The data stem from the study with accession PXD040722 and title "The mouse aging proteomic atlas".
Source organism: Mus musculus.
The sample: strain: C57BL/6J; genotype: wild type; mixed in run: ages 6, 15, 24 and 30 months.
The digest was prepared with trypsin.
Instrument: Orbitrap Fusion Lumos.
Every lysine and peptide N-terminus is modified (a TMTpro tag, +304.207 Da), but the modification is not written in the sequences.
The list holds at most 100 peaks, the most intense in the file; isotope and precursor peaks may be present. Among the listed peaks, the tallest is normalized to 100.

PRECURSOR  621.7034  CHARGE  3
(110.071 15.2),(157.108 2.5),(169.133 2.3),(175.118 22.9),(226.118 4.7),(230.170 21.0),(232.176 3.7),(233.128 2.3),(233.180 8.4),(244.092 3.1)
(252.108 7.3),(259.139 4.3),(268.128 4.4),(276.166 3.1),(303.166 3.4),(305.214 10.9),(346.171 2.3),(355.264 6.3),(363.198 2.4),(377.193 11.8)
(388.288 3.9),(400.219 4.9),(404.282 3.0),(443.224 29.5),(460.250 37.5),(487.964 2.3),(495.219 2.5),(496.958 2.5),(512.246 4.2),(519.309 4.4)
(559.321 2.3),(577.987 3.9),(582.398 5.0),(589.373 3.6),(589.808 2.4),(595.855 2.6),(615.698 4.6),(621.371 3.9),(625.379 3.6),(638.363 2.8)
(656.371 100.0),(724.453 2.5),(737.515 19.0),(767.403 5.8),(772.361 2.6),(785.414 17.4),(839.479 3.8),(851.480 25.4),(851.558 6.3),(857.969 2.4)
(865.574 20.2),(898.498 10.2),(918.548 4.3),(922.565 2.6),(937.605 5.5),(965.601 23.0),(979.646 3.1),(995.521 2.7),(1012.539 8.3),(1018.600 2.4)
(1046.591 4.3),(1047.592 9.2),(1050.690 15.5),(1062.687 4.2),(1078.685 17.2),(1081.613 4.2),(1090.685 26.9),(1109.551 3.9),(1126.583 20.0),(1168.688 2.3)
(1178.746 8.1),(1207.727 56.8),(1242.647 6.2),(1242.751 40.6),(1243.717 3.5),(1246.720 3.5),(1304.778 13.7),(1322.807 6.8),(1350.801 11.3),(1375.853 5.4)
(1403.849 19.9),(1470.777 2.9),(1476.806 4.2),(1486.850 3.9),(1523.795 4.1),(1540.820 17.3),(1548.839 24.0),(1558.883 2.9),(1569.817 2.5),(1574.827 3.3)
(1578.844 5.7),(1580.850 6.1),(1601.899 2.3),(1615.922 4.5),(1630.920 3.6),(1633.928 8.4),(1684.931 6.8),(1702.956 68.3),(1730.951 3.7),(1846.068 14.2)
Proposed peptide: KNNLEPVPSTR
Conf.: almost certain, 99%
PTMs: only the fixed ones | Formula: C69[13C]14H141N19[15N]4O24 | Calculated mass: 1862.0871 Da | Precursor error: +0.7 ppm | Order not fixed by the main ion series: none
Peak annotations: 157.108 y1-H2O; 175.118 y1; 259.139 y2-NH3; 276.166 y2; 305.214 whole tag; 346.171 y3-NH3; 363.198 y3; 443.224 y4-NH3; 460.250 y4; 559.321 y5; 595.855 b5-NH3(2+); 615.698 prec-H2O(3+); 638.363 y6-H2O; 656.371 y6; 737.515 b1; 767.403 y7-H2O; 785.414 y7; 851.558 b2; 898.498 y8; 937.605 a3; 965.601 b3; 995.521 y9-NH3; 1012.539 y9; 1050.690 a4; 1078.685 b4; 1109.551 y10-NH3; 1126.583 y10; 1207.727 b5; 1304.778 b6; 1375.853 a7; 1403.849 b7